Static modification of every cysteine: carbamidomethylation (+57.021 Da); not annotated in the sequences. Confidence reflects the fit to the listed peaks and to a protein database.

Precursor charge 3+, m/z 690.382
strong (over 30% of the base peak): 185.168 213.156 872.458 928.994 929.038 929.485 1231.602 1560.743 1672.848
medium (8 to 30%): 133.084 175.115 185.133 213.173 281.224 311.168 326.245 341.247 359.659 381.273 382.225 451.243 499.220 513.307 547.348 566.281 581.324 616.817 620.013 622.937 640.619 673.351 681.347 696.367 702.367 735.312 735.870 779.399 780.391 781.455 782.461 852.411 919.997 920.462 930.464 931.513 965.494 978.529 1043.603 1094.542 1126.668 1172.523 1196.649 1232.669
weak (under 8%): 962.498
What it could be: {"LVLAINTIHELANTDLYR": "99%"}
Mods: none
Calculated monoisotopic mass: 2068.1317 Da
Matched intensity: 43%
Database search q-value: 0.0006
Measured neutral mass: 2068.124 Da
Peak annotations: [(185.17, "a2"), (213.16, "b2"), (326.25, "b3"), (780.39, "y13^2"), (852.41, "y7"), (872.46, "y15^2"), (920.00, "y16-H2O^2"), (928.99, "y16^2"), (965.49, "y8"), (978.53, "y17^2"), (1094.54, "y9"), (1231.60, "y10"), (1672.85, "y14")]

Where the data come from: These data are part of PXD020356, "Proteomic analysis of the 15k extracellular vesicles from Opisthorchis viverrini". Taxonomy: Opisthorchis viverrini. Sample details: material: extracellular vesicles pelleting at 15,000 g (microvesicles); extract: EV cargo (luminal) proteins. Digest: trypsin. MS instrument: TripleTOF 6600.